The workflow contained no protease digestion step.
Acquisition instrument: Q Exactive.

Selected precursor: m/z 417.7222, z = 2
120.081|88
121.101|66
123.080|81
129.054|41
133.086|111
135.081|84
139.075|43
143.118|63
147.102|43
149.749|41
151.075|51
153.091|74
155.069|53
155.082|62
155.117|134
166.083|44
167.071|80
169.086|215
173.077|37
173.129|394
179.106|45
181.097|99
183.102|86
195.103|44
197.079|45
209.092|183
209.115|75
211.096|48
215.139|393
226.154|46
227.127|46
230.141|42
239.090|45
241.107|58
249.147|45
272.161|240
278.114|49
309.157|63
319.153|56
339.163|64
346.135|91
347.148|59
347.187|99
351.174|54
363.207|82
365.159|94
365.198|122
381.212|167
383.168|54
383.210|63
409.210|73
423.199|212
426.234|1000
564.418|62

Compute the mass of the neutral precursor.
That works out to 833.430 Da: (m/z − 1.00728) × 2.

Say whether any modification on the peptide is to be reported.
Yes. Reportable: cyclisation to pyroglutamate on the N-terminus.

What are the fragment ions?
215.14 is y2 +PV; 272.16 is y3 +G; 426.23 is y5 +PG; 209.09 is b2 +[-17.0265]-QP; 409.21 is b4 +SI; 278.11 is b3-H2O; 181.10 is a2; 381.21 is a4; 309.16 is internal PGGP

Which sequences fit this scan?
[-17.0265]-QPSIPGGPV [probable]

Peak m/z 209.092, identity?
It is b2 at m/z 209.092: the first 2 residues (QP), charge 1+.

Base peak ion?
You are looking at y5 at m/z 426.234, which corresponds to the last 5 residues (PGGPV), charge 1+.

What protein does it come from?
Alpha-2-HS-glycoprotein (AHSG, P12763, Bos taurus), residues 339 to 347.

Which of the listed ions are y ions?
y2, y3 and y5.